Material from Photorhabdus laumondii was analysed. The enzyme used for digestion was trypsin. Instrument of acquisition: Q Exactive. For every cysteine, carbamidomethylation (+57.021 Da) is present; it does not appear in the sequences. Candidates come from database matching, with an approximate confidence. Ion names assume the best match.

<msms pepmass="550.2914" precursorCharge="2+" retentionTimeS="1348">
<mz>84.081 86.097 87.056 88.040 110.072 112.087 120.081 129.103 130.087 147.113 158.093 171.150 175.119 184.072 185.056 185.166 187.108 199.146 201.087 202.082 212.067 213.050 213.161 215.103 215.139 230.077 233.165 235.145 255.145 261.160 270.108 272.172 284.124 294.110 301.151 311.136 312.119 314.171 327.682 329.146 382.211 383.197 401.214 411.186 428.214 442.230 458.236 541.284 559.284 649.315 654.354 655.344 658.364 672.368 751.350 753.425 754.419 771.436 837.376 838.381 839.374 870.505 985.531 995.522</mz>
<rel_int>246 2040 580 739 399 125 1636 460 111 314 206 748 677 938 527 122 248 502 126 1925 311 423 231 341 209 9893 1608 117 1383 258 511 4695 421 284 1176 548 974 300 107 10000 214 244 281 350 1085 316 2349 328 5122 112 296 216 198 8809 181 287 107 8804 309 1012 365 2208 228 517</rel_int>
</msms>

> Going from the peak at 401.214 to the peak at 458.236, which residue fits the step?
A residue mass of 57.021, that of glycine (G), matches the observed gap of 57.022.

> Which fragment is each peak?
175.119 -> y1 +R; 272.172 -> y2 +P; 401.214 -> y3 +E; 458.236 -> y4 +G; 559.284 -> y5 +T; 672.368 -> y6 +L; 771.436 -> y7 +V; 870.505 -> y8 +V; 985.531 -> y9 +D; 230.077 -> b2 +ND; 329.146 -> b3 +V; 428.214 -> b4 +V; 158.093 -> y1-NH3; 255.145 -> y2-NH3; 654.354 -> y6-H2O; 655.344 -> y6-NH3; 327.682 -> y6-H2O^2; 753.425 -> y7-H2O; 212.067 -> b2-H2O; 213.050 -> b2-NH3; 311.136 -> b3-H2O; 312.119 -> b3-NH3; 411.186 -> b4-NH3; 87.056 -> a1; 202.082 -> a2; 301.151 -> a3; 171.150 -> VV-CO internal; 185.166 -> VL-CO internal; 187.108 -> DV-CO internal; 199.146 -> VV internal; 213.161 -> VL internal; 215.103 -> DV internal; 215.139 -> LT internal; 284.124 -> GEP internal; 314.171 -> DVV internal; 86.097 -> Imm-L/I; 88.040 -> Imm-D; 112.087 -> Imm-R-NH3; 754.419 -> y7-H2O M+1

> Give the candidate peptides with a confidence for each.
1. NDVVLTGEPR (prob. 99%)

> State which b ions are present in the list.
b2, b3 and b4.

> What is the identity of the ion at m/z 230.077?
m/z 230.077 is due to b2, that is, the first 2 residues (ND), charge 1+.

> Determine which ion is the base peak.
m/z 329.146 is due to b3, that is, the first 3 residues (NDV), charge 1+.

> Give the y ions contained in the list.
y1, y2, y3, y4, y5, y6, y7, y8 and y9.